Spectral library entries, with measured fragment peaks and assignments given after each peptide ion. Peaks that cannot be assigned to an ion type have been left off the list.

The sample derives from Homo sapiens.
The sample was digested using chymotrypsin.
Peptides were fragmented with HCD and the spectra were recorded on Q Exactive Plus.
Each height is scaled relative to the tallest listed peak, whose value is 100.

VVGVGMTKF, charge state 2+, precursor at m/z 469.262
BEGIN PEAKS
[838.449,10] = y8
[739.380,48] = y7
[583.292,22] = y5
[395.229,13] = y3
[294.181,15] = y2
[256.165,17] = b3
[230.150,29] = int. TK
[214.118,5] = int. GVG
[212.139,6] = int. TK-18
[199.144,32] = b2
[171.149,100] = a2
[166.086,15] = y1
[120.081,19] = imm F
[104.053,6] = imm M
END PEAKS
Chance of being right: 99%

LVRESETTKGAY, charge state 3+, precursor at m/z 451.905
BEGIN PEAKS
[714.377,51] = b6
[640.330,40] = y6
[620.812,74] = y11^2+
[611.807,46] = y11-18^2+
[586.817,18] = b11^2+
[585.337,34] = b5
[571.277,57] = y10^2+
[567.330,13] = b5-18
[562.273,30] = y10-18^2+
[551.298,15] = b10^2+
[542.293,21] = b10-18^2+
[539.280,52] = y5
[521.268,15] = y5-18
[502.226,18] = int. RESE
[445.903,14] = precursor-18^3+
[438.235,41] = y4
[230.149,24] = int. TK
[213.160,14] = b2
[185.165,69] = a2
[182.081,100] = y1
[136.076,94] = imm Y
[102.055,40] = imm E
END PEAKS
Chance of being right: 99%

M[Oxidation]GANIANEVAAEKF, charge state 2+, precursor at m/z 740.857
BEGIN PEAKS
[1205.612,34] = y11
[978.486,100] = y9
[907.445,41] = y8
[565.298,44] = y5
[503.227,38] = b5
[494.265,29] = y4
[390.142,49] = b4
[294.180,50] = y2
[276.101,50] = b3
[205.064,91] = b2
[166.086,25] = y1
[120.081,56] = imm F
END PEAKS
Chance of being right: 99%

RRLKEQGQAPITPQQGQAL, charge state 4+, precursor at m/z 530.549
BEGIN PEAKS
[802.453,46] = b14^2+
[741.383,27] = y7
[689.899,94] = b12^2+
[680.894,65] = b12-18^2+
[639.374,79] = b11^2+
[596.997,11] = b16^3+
[539.256,18] = int. PQQGQ
[534.304,100] = b9^2+
[498.786,32] = b8^2+
[460.267,40] = b12^3+
[426.586,12] = b11^3+
[411.198,14] = int. PQQG
[388.893,38] = b10^3+
[354.175,29] = int. PQQ
[314.143,13] = int. QGQ
[312.189,11] = int. PIT
[226.118,40] = int. PQ
[203.138,41] = y2
[186.086,23] = int. QG
[132.102,68] = y1
[101.071,32] = imm Q
END PEAKS
Chance of being right: 99%